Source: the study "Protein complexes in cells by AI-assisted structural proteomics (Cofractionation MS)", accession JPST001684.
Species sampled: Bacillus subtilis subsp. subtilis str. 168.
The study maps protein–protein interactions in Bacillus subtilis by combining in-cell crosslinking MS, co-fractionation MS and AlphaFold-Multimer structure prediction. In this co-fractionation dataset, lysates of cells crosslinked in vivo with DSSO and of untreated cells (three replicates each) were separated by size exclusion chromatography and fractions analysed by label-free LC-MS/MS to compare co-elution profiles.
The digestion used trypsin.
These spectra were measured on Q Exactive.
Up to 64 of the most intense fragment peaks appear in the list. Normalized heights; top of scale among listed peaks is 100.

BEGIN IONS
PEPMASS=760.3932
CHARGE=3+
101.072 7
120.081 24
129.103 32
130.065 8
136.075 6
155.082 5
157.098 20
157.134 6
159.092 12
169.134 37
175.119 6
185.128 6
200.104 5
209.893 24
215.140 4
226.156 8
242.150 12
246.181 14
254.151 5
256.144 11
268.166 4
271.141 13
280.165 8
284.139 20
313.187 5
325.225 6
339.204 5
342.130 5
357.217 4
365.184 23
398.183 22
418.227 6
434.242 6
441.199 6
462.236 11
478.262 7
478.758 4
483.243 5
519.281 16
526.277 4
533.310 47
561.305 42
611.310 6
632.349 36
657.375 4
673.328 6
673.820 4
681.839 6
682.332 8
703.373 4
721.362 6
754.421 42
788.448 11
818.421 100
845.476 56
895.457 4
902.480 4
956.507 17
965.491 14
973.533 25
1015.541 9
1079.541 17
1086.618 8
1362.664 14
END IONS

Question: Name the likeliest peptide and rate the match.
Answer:
  [Gln->pyro-Glu]-QPVGPVAAITPWNFPNAM[Oxidation]ITR (99%)

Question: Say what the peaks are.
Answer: immonium Q = 101.07, immonium F = 120.08, immonium W = 159.09, y(1) = 175.12, int VAA = 242.15, int PVG = 254.15, int PVA = 268.17, a(3) = 280.17, int PVAA = 339.20, int AAIT = 357.22, b(4) = 365.18, int PWN = 398.18, a(5) = 434.24, b(5) = 462.24, y(8)^2+ = 483.24, a(6) = 533.31, b(6) = 561.31, b(7) = 632.35, y(11)-NH3^2+ = 673.33, y(11)^2+ = 681.84, b(8) = 703.37, y(6) = 721.36, y(7)-CH4SO = 754.42, y(7) = 818.42, y(8) = 965.49, y(9)-CH4SO = 1015.54, y(9) = 1079.54, y(11) = 1362.66

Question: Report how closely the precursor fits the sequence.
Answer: The computed m/z is 760.3929; the error is therefore +0.4 ppm.

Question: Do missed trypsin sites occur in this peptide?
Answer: It has none.